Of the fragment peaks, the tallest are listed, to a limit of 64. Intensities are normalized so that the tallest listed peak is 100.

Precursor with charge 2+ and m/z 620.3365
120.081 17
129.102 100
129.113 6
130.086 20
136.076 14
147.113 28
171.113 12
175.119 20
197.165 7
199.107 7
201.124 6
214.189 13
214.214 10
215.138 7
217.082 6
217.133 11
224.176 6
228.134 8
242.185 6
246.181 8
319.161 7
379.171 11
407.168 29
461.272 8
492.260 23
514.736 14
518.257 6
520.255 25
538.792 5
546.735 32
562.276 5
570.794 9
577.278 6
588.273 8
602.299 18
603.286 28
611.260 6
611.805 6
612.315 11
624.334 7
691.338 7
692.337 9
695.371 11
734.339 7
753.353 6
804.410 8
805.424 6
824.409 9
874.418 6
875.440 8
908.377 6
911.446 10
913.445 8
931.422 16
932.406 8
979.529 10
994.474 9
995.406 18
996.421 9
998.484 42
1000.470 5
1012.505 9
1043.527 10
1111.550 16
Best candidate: KLSSEAYSQVK (strong)
Modifications: none
Elemental formula: C54H90N14O19
Calculated mass: 1238.6507 Da
Precursor mass error: +6.3 ppm
Share of listed intensity explained: 37%
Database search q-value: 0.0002
Measured neutral mass: 1238.658 Da
Residues the ladder does not order: S8-Q9
Peaks accounted for:
mz,ion
129.102,y1-18
130.086,y1-17
136.076,Y immonium
147.113,y1
214.189,a2
224.176,b2-18
242.185,b2
246.181,y2
461.272,y4
624.334,y5
695.371,y6
824.409,y7
911.446,y8
994.474,b9
998.484,y9
1111.550,y10

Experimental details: The biological material was derived from Mus musculus. Immunoprecipitation-mass spectrometry with an anti-ASC antibody was used to find proteins that interact with ASC during NLRP3 inflammasome stimulation. Wild-type and Asc knockout mouse bone marrow-derived macrophages were stimulated with LPS and ATP. The knockout IP serves as the background control. Recorded for this sample: material: bone marrow-derived macrophages; genotype: wild type; treatment: LPS plus ATP; dose: LPS 500 ng/mL, ATP 5 mM; extract: anti-ASC immunoprecipitation. Protease: trypsin. Spectra were recorded on Q Exactive HF using HCD fragmentation.